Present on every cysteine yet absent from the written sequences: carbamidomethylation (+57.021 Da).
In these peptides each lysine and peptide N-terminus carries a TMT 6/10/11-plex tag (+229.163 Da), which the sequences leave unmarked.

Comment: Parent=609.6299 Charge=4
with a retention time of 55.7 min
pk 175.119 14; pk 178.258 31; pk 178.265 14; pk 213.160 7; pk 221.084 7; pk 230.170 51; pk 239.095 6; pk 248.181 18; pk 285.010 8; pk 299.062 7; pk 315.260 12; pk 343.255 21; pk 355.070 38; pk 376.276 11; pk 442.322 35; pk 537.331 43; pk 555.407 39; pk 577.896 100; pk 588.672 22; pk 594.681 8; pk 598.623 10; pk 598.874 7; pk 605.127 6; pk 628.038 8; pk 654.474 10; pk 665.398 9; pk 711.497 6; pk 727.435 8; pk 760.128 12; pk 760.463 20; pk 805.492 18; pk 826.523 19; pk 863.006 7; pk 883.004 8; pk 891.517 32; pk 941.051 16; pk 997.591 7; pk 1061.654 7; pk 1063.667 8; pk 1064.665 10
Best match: LVLVGDGGTGKTTFVKR
Estimated confidence: 90%
Not ruled out: n/a
Modifications: only the fixed ones
Chemical formula: C102[13C]12H194N25[15N]3O29
Monoisotopic mass: 2434.4880 Da
Explained intensity: 51%
Bonds covered: 7 of 16
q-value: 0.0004
Interpreted peaks: {"175.119": "y(1)", "213.160": "int. VL", "230.170": "intact tag", "315.260": "a(1)", "343.255": "b(1)", "442.322": "b(2)", "537.331": "y(11)³⁺", "555.407": "b(3)", "594.681": "y(13)³⁺", "605.127": "parent-H2O⁴⁺", "654.474": "b(4)", "665.398": "y(15)³⁺", "711.497": "b(5)", "805.492": "y(11)²⁺", "826.523": "b(6)", "863.006": "y(12)²⁺", "883.004": "y(13)-NH3²⁺", "891.517": "y(13)²⁺", "941.051": "y(14)²⁺", "997.591": "y(15)²⁺"}

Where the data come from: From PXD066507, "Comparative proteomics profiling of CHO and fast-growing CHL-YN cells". The specimen is from Cricetulus griseus. Conditions of this sample: tmt channels: CHO-K1-IgG cells, CHL-YN-IgG cells, lung tissue (triplicates); fraction: 23. The protease used was trypsin. Acquisition: HCD on Orbitrap Fusion Lumos.